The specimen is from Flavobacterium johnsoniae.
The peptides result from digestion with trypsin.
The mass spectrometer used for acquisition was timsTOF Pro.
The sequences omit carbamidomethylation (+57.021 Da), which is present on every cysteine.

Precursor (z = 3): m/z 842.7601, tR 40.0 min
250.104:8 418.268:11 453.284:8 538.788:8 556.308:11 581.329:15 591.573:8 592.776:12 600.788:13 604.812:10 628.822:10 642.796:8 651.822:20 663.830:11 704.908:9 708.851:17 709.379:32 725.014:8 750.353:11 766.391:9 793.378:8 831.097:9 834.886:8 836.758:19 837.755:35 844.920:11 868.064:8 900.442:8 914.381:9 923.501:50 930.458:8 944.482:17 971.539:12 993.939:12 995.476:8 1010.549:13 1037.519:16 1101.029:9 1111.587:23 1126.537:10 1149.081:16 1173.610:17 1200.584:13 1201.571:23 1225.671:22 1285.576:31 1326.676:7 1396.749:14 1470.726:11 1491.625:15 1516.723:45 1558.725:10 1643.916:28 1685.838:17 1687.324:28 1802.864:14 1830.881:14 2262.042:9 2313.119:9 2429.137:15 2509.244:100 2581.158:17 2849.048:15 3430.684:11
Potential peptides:
1. NVLMHSLQNYTNTSTIQYGLTK, 0.45
2. NVIMHSLQNYTNTSTIQYGLTK, 0.45
These differ only by I and L, which have the same mass.
Observed mass: 2525.258 Da
Marked peaks (best match): 1516.723 is b13 | 709.379 is y6 | 1111.587 is y10 | 836.758 is prec-18(3+) | 1037.519 is b9 | 581.329 is y5 | 600.788 is b10(2+) | 1200.584 is b10 | 1010.549 is y9 | 556.308 is y10(2+) | 418.268 is y4 | 750.353 is b13-17(2+) | 604.812 is y11-17(2+) | 2313.119 is y20 | 2262.042 is b20-17 | 642.796 is b11-17(2+) | 900.442 is b16-18(2+) | 793.378 is b14-18(2+) | 1326.676 is y12